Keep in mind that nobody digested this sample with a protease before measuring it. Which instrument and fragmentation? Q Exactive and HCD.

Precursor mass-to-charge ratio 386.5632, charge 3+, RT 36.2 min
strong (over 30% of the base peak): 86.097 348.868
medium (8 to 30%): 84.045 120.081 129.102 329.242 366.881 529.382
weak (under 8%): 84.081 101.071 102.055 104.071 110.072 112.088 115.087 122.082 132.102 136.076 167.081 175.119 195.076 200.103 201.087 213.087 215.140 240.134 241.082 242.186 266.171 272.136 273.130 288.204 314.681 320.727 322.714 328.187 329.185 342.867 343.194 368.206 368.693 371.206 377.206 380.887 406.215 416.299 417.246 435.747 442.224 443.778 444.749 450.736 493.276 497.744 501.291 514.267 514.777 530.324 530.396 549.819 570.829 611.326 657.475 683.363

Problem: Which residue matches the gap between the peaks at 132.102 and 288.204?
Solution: The difference is 156.102, which corresponds to arginine (R), residue mass 156.101.

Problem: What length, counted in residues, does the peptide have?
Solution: It contains 9 residues.

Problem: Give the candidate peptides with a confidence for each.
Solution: RDVTRIERI - 99%

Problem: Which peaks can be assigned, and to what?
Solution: {"132.10": "y(1)", "288.20": "y(2)", "417.25": "y(3)", "443.78": "y(7)++", "501.29": "y(8)++", "272.14": "b(2)", "371.21": "b(3)", "314.68": "b(5)++", "435.75": "b(7)++", "611.33": "b(5)-NH3", "380.89": "p-NH3+++", "84.05": "immonium E-H2O", "86.10": "immonium L/I", "102.06": "immonium E", "112.09": "immonium R-NH3"}

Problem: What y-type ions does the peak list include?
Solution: y1, y2, y3, y7 and y8.

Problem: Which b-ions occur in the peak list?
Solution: b2, b3, b5 and b7.